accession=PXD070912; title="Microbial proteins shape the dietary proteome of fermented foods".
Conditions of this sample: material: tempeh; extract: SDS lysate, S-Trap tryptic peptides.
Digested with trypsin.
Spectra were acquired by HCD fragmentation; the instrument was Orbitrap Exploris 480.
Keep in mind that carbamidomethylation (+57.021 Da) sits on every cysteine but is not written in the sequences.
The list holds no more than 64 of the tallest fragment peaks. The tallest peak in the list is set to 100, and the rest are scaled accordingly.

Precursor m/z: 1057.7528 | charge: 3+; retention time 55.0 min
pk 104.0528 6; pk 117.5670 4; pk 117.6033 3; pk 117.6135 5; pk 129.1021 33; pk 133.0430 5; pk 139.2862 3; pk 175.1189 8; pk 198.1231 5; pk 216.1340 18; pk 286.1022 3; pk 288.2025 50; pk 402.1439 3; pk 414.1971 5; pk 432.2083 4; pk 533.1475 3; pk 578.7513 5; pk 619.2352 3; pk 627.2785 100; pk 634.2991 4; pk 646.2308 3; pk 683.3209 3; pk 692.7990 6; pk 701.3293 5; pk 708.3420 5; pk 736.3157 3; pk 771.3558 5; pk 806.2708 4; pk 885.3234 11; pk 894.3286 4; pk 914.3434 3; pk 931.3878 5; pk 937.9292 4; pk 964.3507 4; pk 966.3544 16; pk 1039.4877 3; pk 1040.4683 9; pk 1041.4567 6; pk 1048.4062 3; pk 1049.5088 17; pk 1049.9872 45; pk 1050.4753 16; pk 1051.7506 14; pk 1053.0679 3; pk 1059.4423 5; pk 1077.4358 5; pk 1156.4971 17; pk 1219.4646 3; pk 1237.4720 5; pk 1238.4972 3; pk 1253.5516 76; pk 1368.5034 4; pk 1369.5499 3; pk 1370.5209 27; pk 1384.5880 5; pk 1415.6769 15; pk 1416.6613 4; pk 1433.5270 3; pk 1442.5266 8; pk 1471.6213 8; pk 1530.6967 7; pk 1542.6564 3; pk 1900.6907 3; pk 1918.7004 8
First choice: ESSKPCCDLCMCTASMPPQCHCADIR
Estimated probability: 0.99
Other candidates: nothing close
Modified residues: only the fixed ones
Chemical formula: C122H199N39O44S8
Monoisotopic mass: 3170.2299 Da
Mass error: +2.1 ppm
Share of listed intensity explained: 66%
Cleavages seen: 16 of 25
Precursor neutral mass: 3170.237 Da
Fragment ions: imm M (104.0528), imm C(cam) (133.0430), y_1 (175.1189), internal-SK-H2O (198.1231), internal-SK (216.1340), b_3-H2O (286.1022), y_2 (288.2025), b_4-H2O (414.1971), b_4 (432.2083), internal-PCCD (533.1475), y_9++ (578.7513), b_10++ (619.2352), y_10++ (627.2785), y_5 (634.2991), internal-PCCDL (646.2308), y_11++ (692.7990), y_12++ (736.3157), y_6 (771.3558), b_15-H2O++ (885.3234), b_15++ (894.3286), y_7 (931.3878), b_8 (964.3507), prec-H2O+++ (1051.7506), y_8 (1059.4423), b_9 (1077.4358), y_9 (1156.4971), b_10 (1237.4720), y_10 (1253.5516), b_11 (1368.5034), y_22++ (1370.5209), y_11 (1384.5880), b_24-H2O++ (1433.5270), b_24++ (1442.5266), y_12 (1471.6213), y_13 (1542.6564), b_16-H2O (1900.6907), b_16 (1918.7004)